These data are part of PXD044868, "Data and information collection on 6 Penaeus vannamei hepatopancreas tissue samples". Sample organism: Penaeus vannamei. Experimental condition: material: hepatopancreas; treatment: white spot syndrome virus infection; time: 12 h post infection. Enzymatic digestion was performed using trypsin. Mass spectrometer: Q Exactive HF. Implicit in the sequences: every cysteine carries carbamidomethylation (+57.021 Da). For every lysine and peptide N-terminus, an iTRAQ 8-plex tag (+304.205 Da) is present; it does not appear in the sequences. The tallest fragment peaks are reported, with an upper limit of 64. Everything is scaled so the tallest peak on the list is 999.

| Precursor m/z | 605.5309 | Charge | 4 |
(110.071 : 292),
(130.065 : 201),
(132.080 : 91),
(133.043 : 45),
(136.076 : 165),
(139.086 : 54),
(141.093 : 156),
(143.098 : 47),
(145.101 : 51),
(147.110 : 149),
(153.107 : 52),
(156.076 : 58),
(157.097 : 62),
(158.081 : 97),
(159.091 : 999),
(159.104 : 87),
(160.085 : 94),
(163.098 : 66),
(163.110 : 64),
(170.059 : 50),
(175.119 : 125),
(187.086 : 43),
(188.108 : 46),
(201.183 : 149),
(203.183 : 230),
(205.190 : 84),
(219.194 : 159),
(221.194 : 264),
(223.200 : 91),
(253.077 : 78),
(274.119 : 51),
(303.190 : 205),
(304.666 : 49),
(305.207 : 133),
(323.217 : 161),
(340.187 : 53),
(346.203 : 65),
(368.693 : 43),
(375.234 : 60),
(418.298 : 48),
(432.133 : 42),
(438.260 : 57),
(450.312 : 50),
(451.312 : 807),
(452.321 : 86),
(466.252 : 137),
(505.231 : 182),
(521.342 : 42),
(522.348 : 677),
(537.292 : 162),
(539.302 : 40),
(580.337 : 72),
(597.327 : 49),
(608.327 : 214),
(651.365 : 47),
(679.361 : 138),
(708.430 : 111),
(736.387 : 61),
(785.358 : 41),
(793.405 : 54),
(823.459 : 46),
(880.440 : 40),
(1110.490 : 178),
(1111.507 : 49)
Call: WDSFYHIHDESCYTVR
Conf.: low
Runners-up: none in contention
Peak assignments: 110.071 H immonium, 133.043 C(cam) immonium, 136.076 Y immonium, 159.091 W immonium, 175.119 y1, 375.234 y3, 785.358 y6